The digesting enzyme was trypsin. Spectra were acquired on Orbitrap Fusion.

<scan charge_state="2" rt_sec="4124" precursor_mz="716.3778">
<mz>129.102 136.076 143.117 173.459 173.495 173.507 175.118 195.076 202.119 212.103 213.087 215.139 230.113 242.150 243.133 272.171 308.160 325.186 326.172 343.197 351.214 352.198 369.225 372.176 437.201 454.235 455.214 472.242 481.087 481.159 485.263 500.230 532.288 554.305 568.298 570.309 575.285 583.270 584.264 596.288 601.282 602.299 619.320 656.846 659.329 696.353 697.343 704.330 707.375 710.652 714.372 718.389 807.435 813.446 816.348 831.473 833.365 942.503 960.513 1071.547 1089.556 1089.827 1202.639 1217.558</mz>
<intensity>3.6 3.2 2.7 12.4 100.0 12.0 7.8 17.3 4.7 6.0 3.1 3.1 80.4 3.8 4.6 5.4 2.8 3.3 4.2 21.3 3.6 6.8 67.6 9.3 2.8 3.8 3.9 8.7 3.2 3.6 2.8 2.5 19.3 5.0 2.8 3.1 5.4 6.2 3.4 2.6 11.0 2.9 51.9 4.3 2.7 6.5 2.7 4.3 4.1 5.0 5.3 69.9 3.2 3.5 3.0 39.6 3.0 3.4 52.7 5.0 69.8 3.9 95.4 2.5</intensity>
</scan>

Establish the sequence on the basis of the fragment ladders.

The uncharged mass of the precursor at m/z 716.3778 (2+) is 1430.741 Da.

Reading the y ions from the C-terminus, with water plus a proton (19.018) as the start:
y1 175.118: +156.100 = R
y2 272.171: +97.053 = P
y3 369.225: +97.054 = P
y4 532.288: +163.063 = Y
y5 619.320: +87.032 = S
y6 718.389: +99.069 = V
y7 831.473: +113.084 = L/I
y8 960.513: +129.040 = E
y9 1089.556: +129.043 = E
y10 1202.639: +113.083 = L/I
Step from the final y ion to the whole peptide (MH+): 229.11 = a gap that fits Q + T (order open)

b ladder, starting at 1.007 for a proton, read from the N-terminus:
b2 230.113: +229.106 = a gap that fits Q + T (order open)
b3 343.197: +113.084 = L/I
b4 472.242: +129.045 = E
b5 601.282: +129.040 = E
b6 714.372: +113.090 = L/I

These steps get as far as (229.106 Da)LEELVSYPPR, leaving the gaps open. L = Leu or Ile.

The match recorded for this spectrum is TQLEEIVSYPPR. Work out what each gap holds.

TQ accounts for the 229.106 gap (calc. 229.106).
Peptide mass: 1430.741 Da (calculated).

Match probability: 0.99
Ions assigned: 1202.639 -> y10; 230.113 -> b2; 718.389 -> y6; 1089.556 -> y9; 369.225 -> y3; 960.513 -> y8; 619.320 -> y5; 831.473 -> y7; 343.197 -> b3; 532.288 -> y4; 601.282 -> b5; 372.176 -> internal LEE; 472.242 -> b4; 175.118 -> y1; 352.198 -> y3-NH3; 696.353 -> b6-H2O; 583.270 -> b5-H2O; 212.103 -> b2-H2O; 272.171 -> y2; 714.372 -> b6; 1071.547 -> y9-H2O; 202.119 -> a2; 243.133 -> internal LE; 656.846 -> y11-H2O^2+; 326.172 -> b3-NH3; 707.375 -> p-H2O^2+; 455.214 -> b4-NH3; 242.150 -> internal QL; 351.214 -> y3-H2O; 942.503 -> y8-H2O; 325.186 -> b3-H2O; 136.076 -> Y immonium; 215.139 -> internal LE-CO; 213.087 -> b2-NH3; 602.299 -> y5-NH3; 485.263 -> internal LEEI; 697.343 -> b6-NH3